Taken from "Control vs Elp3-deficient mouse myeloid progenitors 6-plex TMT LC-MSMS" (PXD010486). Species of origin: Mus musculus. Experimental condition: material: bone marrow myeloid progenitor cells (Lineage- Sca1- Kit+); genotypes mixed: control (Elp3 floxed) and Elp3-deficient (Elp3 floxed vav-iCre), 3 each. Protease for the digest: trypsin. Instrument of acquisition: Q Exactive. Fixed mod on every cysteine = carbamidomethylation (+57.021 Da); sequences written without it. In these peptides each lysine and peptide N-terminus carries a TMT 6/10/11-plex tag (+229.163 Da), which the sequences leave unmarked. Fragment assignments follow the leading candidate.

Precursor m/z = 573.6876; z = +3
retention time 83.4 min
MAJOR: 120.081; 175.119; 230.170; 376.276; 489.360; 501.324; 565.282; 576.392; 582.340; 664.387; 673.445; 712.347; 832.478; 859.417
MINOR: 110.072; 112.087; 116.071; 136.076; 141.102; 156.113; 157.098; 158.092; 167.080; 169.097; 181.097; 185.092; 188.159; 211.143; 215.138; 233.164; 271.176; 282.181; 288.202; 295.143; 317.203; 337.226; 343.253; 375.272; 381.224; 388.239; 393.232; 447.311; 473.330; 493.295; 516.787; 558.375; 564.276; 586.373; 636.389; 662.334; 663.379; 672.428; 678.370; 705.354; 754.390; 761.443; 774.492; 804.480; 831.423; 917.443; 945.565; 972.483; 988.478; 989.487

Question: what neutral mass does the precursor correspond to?
The expression (m/z − 1.00728) × 3 evaluates to 1718.041 Da.

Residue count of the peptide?
Number of residues: 12.

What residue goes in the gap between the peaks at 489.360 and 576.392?
The residue mass of serine (S) is 87.032, which matches the gap of 87.032.

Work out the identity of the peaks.
imm(Y) = 136.08; internal-PA-CO = 141.10; internal-PS-CO = 157.10; internal-PS-H2O = 167.08; internal-PA = 169.10; internal-PS = 185.09; internal-LT = 215.14; intact tag = 230.17; internal-PAL = 282.18; b1 = 317.20; y4²⁺ = 337.23; y1 = 376.28; b2 = 388.24; a3 = 473.33; y2 = 489.36; b3 = 501.32; y3 = 576.39; a4 = 636.39; b4 = 664.39; y4 = 673.45; b5 = 761.44; y5 = 774.49; a6 = 804.48; b6 = 832.48; b7 = 945.57

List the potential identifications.
  SALYPALTPSIK [very high, 99%]
Further peaks fit a co-eluting peptide: YGDFFIR, 2+, precursor 573.81. Ions: y1 = 175.12; y2 = 288.20; b3 = 565.28; y4 = 582.34; b4 = 712.35; y6 = 754.39; b5 = 859.42